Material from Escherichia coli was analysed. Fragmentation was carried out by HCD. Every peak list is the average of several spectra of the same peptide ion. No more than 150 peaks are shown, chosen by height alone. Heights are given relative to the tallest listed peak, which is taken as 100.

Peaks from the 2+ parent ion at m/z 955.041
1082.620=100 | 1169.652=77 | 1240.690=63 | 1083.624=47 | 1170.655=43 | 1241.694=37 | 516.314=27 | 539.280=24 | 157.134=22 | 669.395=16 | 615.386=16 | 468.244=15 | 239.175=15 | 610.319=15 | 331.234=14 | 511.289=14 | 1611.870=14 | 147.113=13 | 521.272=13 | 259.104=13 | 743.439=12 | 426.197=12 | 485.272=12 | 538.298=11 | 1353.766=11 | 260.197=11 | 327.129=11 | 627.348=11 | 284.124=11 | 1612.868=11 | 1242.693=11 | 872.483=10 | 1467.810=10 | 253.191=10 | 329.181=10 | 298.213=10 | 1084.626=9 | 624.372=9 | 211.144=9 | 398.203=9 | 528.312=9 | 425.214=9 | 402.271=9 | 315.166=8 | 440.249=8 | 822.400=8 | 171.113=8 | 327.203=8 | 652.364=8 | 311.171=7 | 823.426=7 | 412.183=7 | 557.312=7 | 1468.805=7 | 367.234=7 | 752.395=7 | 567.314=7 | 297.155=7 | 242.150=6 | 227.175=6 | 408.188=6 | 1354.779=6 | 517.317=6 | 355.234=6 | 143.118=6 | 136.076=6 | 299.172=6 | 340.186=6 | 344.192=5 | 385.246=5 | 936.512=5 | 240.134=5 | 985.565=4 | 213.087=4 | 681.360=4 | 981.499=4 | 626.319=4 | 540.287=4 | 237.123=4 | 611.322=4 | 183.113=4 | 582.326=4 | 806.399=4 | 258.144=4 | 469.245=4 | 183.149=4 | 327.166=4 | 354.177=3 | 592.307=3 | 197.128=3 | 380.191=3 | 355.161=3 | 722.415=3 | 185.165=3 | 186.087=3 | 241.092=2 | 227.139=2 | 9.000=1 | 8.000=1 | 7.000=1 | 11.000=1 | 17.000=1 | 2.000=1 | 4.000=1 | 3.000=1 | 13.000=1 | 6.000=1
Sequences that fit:
1. IAIGSNLASPLEQVNAALK | 0.99
Bond coverage: 16 of 18; Species: Escherichia coli; Residues whose order the peaks leave open: I1-I3
Labelled peaks: 1082.620 = y10+, 1169.652 = y11+, 1240.690 = y12+, 1083.624 = y10+ isotope, 1170.655 = y11+ isotope, 1241.694 = y12+ isotope, 516.314 = y5+, 539.280 = b6-NH3+, 157.134 = a2+, 669.395 = b7+, 615.386 = y6+, 468.244 = int PLEQ, 331.234 = y3+, 1611.870 = y16+, 147.113 = y1+, 259.104 = int GSN, 743.439 = y7+, 538.298 = b6-H2O+, 1353.766 = y13+, 260.197 = y2+, 1612.868 = y16+ isotope, 1242.693 = y12+ 2nd isotope, 872.483 = y8+, 1467.810 = y14+, 329.181 = int AIGS, 298.213 = b3+, 1084.626 = y10+ 2nd isotope, 211.144 = int PL, 402.271 = y4+, 315.166 = int SNL, 171.113 = int IG, 652.364 = b7-NH3+, 1468.805 = y14+ isotope, 567.314 = int PLEQV, 297.155 = int SNL-H2O, 242.150 = int AIG, 1354.779 = y13+ isotope, 517.317 = y5+ isotope, 355.234 = b4+, 143.118 = int IG-CO, 299.172 = int NLA, 340.186 = int PLE, 385.246 = y4-NH3+, 240.134 = int IGS-H2O, 985.565 = y9+, 681.360 = int PLEQVN, 540.287 = b6-NH3+ isotope, 258.144 = int IGS, 469.245 = int PLEQ isotope, 183.149 = int PL-CO, 722.415 = b8-H2O+, 186.087 = int NA, 241.092 = int GSN-H2O